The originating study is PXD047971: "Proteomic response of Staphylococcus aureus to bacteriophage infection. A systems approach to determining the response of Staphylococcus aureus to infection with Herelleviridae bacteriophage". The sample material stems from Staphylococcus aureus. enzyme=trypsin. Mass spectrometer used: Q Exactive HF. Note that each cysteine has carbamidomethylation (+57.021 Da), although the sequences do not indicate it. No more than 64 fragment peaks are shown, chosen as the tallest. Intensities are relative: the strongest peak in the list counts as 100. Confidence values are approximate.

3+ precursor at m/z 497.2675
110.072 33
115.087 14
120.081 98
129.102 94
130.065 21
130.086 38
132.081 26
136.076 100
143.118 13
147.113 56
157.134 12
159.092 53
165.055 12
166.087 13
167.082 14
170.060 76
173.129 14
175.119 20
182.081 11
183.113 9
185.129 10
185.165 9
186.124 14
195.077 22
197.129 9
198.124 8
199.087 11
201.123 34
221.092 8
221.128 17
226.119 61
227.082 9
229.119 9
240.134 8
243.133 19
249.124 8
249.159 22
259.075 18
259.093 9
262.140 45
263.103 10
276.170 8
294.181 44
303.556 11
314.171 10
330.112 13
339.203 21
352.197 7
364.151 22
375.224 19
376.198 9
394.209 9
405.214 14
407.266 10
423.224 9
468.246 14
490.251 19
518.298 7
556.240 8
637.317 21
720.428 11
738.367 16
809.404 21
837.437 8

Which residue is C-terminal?
Lysine, symbol K.

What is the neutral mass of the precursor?
From (m/z − 1.00728) × 3 we get 1488.781 Da.

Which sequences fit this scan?
GKPQIEVTFDIDK - 99%

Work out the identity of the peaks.
F immonium (120.081), y1-H2O (129.102), y1-NH3 (130.086), y1 (147.113), b2 (186.124), y2 (262.140), internal-PQI (339.203), internal-TFD (364.151), y3 (375.224), b4-NH3 (394.209), internal-PQIE (468.246), y4 (490.251), y5 (637.317), y6 (738.367), y7 (837.437)

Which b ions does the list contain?
b2.